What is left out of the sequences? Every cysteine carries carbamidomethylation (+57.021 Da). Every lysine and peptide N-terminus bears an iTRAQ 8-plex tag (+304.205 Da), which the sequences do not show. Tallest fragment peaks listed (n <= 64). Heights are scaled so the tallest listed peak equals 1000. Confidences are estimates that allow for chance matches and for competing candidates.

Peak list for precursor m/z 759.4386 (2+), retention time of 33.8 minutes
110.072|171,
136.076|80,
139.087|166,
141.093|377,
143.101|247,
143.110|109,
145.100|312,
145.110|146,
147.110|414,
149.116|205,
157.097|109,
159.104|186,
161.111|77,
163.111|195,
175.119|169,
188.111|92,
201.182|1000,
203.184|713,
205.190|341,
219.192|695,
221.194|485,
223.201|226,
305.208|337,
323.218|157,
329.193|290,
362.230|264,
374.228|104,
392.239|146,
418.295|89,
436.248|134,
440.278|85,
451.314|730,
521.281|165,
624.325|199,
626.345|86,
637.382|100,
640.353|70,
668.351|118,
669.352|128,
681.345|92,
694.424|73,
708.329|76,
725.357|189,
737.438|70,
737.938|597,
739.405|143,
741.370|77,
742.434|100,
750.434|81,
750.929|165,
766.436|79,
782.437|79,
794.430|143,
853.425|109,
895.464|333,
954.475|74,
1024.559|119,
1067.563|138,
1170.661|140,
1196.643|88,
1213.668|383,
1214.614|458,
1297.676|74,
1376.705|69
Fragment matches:
451.314	y1 +K
392.239	b1 +S
521.281	b2 +E
668.351	b3 +F
739.405	b4 +A
853.425	b5 +N
954.475	b6 +T
1067.563	b7 +L
640.353	a3
750.434	p-H2O²⁺
750.929	p-NH3²⁺
305.208	intact tag
Leading candidate: SEFANTLK
Confidence: very likely
Not ruled out: none
PTMs: only the fixed ones | Theoretical neutral mass: 1516.8711 Da | Share of listed intensity explained: 17% | Bonds covered: 7 of 7 | Specificity: one end was not made by the enzyme

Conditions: Source species: Penaeus vannamei. Proteins were digested with trypsin. Instrument = Q Exactive HF.